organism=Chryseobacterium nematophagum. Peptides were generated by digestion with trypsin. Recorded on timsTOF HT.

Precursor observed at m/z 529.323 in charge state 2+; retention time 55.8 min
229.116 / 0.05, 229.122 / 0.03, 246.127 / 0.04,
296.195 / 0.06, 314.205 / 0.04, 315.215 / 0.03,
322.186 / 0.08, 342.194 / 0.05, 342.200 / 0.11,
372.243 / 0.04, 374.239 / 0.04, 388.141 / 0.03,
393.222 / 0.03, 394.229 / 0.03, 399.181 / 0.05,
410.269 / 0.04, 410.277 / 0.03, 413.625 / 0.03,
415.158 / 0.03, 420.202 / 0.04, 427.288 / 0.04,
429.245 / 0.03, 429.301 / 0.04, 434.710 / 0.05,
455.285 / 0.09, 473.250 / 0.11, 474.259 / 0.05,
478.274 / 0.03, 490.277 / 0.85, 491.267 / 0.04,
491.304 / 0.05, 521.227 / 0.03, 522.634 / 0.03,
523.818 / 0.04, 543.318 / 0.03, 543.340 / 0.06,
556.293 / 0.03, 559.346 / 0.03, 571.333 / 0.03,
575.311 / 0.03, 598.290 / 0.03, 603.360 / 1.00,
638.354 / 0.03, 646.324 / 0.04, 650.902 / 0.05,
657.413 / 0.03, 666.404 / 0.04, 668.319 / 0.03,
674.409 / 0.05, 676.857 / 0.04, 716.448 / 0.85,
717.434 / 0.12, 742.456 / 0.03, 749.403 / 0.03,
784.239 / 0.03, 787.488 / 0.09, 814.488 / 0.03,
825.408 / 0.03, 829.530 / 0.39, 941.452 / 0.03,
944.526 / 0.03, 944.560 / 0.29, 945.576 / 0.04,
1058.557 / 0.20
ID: LDIIIPAFR
Posterior probability: 99%
Modified residues: none; Chemical formula: C51H84N12O12; Bonds covered: 7 of 8
Peak assignments:
322.186: y2
393.222: y3
490.277: y4
603.360: y5
716.448: y6
829.530: y7
944.560: y8
229.116: b2
342.200: b3
455.285: b4
473.250: y4-NH3
314.205: a3
427.288: a4
429.245: internal IPAF